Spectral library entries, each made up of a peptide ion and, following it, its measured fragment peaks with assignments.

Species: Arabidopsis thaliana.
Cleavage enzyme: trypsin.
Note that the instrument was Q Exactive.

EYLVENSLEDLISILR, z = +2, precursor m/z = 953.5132
175.117 : 9 y1, 185.163 : 7 LV-CO internal, 201.122 : 3 SL internal, 213.158 : 6 LV internal, 229.116 : 6 VE internal,
247.106 : 6, 265.117 : 27 a2, 275.101 : 7 b2-H2O, 277.152 : 3 YL internal, 288.201 : 10 y2,
293.111 : 52 b2, 342.201 : 4 LVE internal, 360.190 : 5, 388.187 : 22 b3-H2O, 401.285 : 5 y3,
406.195 : 34 b3, 459.258 : 4, 477.269 : 4 a4, 487.253 : 6 b4-H2O, 488.316 : 29 y4,
505.264 : 8 b4, 601.399 : 11 y5, 634.305 : 3 b5, 714.484 : 18 y6, 817.371 : 3 b7-H2O,
829.511 : 21 y7, 940.546 : 3 y8-H2O, 958.550 : 34 y8, 1071.634 : 29 y9, 1158.666 : 35 y10,
1255.682 : 11 y11-NH3, 1272.707 : 63 y11, 1365.709 : 3, 1384.728 : 20 y12-NH3, 1401.749 : 100 y12,
1412.727 : 3, 1464.783 : 2, 1483.798 : 6 y13-NH3, 1500.816 : 51 y13, 1613.901 : 11 y14
Certainty: 0.99

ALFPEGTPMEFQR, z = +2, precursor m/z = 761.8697
157.133 : 14 a2, 159.085 : 5, 169.133 : 5, 175.119 : 7 y1, 185.127 : 24 b2,
199.108 : 10 TP internal, 201.123 : 7, 212.103 : 9, 227.102 : 14 PE internal, 249.123 : 6,
284.123 : 6 PEG internal, 287.159 : 10, 297.191 : 11, 367.161 : 7, 385.176 : 14,
397.191 : 7, 410.277 : 9, 450.244 : 6 y3, 532.273 : 13, 579.286 : 5 y4,
587.268 : 23 y10-H2O(2+), 596.275 : 64 y10(2+), 598.352 : 19, 669.808 : 16 y11(2+), 745.390 : 12,
753.359 : 9 prec-NH3(2+), 807.380 : 77 y6, 858.469 : 8, 907.568 : 8, 940.415 : 15,
965.450 : 54 y8, 1005.537 : 14, 1011.450 : 19, 1076.480 : 5 y9-H2O, 1085.486 : 16,
1094.483 : 28 y9, 1110.522 : 18, 1191.540 : 100 y10, 1198.580 : 15, 1209.584 : 15
Certainty: 0.99

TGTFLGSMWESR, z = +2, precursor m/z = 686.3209
159.081 : 10, 173.109 : 4, 175.118 : 5 y1, 199.180 : 4, 214.119 : 3,
221.126 : 8 TF-CO internal, 225.098 : 5, 233.165 : 6, 237.134 : 3, 242.113 : 11 b3-H2O,
249.123 : 5 TF internal, 260.123 : 12 b3, 262.151 : 7 y2, 288.135 : 4, 328.186 : 4,
342.202 : 5, 361.186 : 8, 379.198 : 5 a4, 389.183 : 10 b4-H2O, 391.194 : 4 y3,
407.191 : 4 b4, 488.318 : 3, 492.283 : 3, 502.265 : 4 b5-H2O, 577.274 : 9 y4,
614.329 : 4, 619.361 : 4, 665.339 : 3, 676.367 : 7, 708.316 : 6 y5,
769.419 : 4, 795.345 : 13 y6, 838.409 : 3, 852.365 : 100 y7, 916.481 : 6,
965.446 : 49 y8, 1112.514 : 22 y9, 1144.618 : 8, 1175.566 : 3, 1232.666 : 3
Certainty: 0.99

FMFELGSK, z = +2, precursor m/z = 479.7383
141.102 : 5, 147.112 : 8 y1, 156.102 : 6, 158.095 : 9, 159.090 : 7,
175.118 : 4, 201.123 : 100, 203.117 : 48, 215.138 : 5, 229.118 : 31,
234.145 : 6 y2, 242.149 : 10, 249.123 : 4, 251.120 : 36 a2, 260.196 : 11,
277.118 : 9, 279.116 : 9 b2, 291.165 : 12 y3, 353.184 : 4, 371.192 : 4,
388.255 : 6, 401.210 : 4, 404.249 : 20 y4, 416.223 : 8, 419.689 : 4,
458.235 : 5, 470.261 : 4, 501.338 : 18, 525.280 : 5, 533.291 : 7 y5,
612.374 : 4, 630.381 : 19, 680.356 : 68 y6, 703.378 : 9, 729.447 : 51,
730.441 : 3, 745.428 : 4, 774.413 : 8, 811.399 : 21 y7, 846.465 : 6
Certainty: 0.99

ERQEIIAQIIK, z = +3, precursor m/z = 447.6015
147.113 : 12 y1, 199.181 : 6, 200.103 : 19 AQ internal, 201.119 : 3, 231.114 : 4,
244.165 : 7, 249.127 : 5, 260.199 : 12 y2, 263.125 : 4 b4-H2O(2+), 268.139 : 6 b2-H2O,
269.124 : 5 b2-NH3, 286.151 : 5 b2, 296.664 : 4, 297.164 : 5, 305.179 : 6,
313.187 : 33 IAQ internal, 314.673 : 10, 373.281 : 8 y3, 396.199 : 7 b3-H2O, 398.278 : 4,
414.211 : 11 b3, 426.273 : 13 IIAQ internal, 483.332 : 3 y4-H2O, 484.316 : 7 y4-NH3, 501.339 : 7 y4,
515.258 : 19 a4, 525.243 : 15 b4-H2O, 543.253 : 100 b4, 565.348 : 4, 572.377 : 57 y5,
587.294 : 3, 610.330 : 4, 628.344 : 10 a5, 638.330 : 9 b5-H2O, 651.383 : 4,
656.338 : 46 b5, 666.342 : 4, 680.370 : 5, 685.461 : 42 y6, 769.419 : 5 b6
Certainty: 0.99